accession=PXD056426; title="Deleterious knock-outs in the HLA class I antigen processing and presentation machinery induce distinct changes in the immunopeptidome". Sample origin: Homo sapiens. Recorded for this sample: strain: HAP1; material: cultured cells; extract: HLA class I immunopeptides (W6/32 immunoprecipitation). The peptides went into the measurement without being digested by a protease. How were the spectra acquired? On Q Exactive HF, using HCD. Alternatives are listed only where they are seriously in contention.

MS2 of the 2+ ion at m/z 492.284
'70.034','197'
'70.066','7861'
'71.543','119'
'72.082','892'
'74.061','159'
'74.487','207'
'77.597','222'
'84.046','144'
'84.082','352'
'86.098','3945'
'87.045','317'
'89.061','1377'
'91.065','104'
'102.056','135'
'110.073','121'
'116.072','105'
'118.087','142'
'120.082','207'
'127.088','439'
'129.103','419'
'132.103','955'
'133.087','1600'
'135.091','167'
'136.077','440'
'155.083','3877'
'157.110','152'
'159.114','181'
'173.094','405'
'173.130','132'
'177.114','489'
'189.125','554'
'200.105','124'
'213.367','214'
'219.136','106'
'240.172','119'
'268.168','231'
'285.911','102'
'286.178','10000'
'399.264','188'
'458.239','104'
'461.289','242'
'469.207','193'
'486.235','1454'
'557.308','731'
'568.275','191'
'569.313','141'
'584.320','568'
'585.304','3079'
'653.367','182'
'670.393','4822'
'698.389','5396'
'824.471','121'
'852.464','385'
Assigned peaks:
* 132.103 = y1
* 189.125 = y2
* 286.178 = y3
* 399.264 = y4
* 486.235 = b4
* 585.304 = b5
* 698.389 = b6
* 852.464 = b8
* 268.168 = y3-H2O
* 469.207 = b4-NH3
* 568.275 = b5-NH3
* 458.239 = a4
* 557.308 = a5
* 670.393 = a6
* 824.471 = a8
* 127.088 = int PG-CO
* 155.083 = int PG
* 70.066 = immonium P
* 72.082 = immonium V
* 84.046 = immonium E-H2O
* 86.098 = immonium L/I
* 102.056 = immonium E
Peptide matches:
#1 REAEVLPGL [95%]
Modified residues: none | Elemental formula: C43H74N12O14 | Explained intensity: 83% | Bond coverage: 5 of 8 | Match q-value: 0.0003 | Organism: Homo sapiens